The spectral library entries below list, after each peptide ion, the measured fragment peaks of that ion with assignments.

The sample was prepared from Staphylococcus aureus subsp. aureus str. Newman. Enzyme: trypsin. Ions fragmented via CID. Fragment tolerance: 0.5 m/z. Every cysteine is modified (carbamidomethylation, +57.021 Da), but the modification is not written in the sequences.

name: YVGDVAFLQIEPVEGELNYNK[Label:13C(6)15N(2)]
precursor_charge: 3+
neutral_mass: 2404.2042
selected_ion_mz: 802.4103
mz: [546.36,553.98,585.94,605.35,632.57,648.48,650.58,707.52,713.77,747.48,752.52,760.62,762.16,770.95,771.64,784.66,788.44,790.58,794.08,844.69,845.62,846.55,865.60,866.59,874.43,901.31,931.05,974.60,975.73,993.56,1053.29,1069.51,1073.03,1088.82,1106.70,1170.64,1171.56,1235.69,1236.81,1323.78]
intensity: [19,16,100,13,12,13,14,10,11,13,19,11,19,20,22,28,15,11,11,13,54,11,28,13,16,11,11,34,13,28,35,20,10,11,35,62,13,66,27,11]
assignment: ["y4","b10^2","y10^2","b6",null,null,"y11^2",null,null,null,"b7",null,"y13-18^2","y13^2",null,null,"y6",null,null,null,"y7","y7 iso1","b8","b8 iso1",null,"y15^2",null,"y8","y8 iso1","b9",null,null,null,null,"b10","y10","y10 iso1","b11","b11 iso1",null]
P(correct): 0.99

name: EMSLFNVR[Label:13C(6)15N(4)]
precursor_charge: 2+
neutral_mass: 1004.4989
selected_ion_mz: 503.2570
mz: [185.17,275.23,284.15,330.02,349.33,356.01,373.26,390.25,397.26,398.30,415.20,425.16,432.34,443.23,453.70,460.26,475.32,477.93,485.37,486.36,487.93,494.11,494.83,544.51,545.32,590.23,604.65,608.48,632.40,636.73,640.13,647.27,656.04,658.51,687.38,690.71,704.18,745.51,803.50,809.61]
intensity: [6,6,11,10,8,7,8,6,14,43,24,18,7,38,18,6,17,24,40,10,12,55,7,10,100,42,7,11,11,8,12,15,7,8,7,6,8,21,18,10]
assignment: ["y1",null,"y2","y5^2 or b3-18",null,null,"y6^2",null,null,"y3",null,null,null,"b4-18",null,null,null,null,null,null,null,"precursor-18^2",null,null,"y4","b5-18",null,null,null,null,null,null,null,"y5",null,null,null,"y6","b7-18",null]
P(correct): 0.99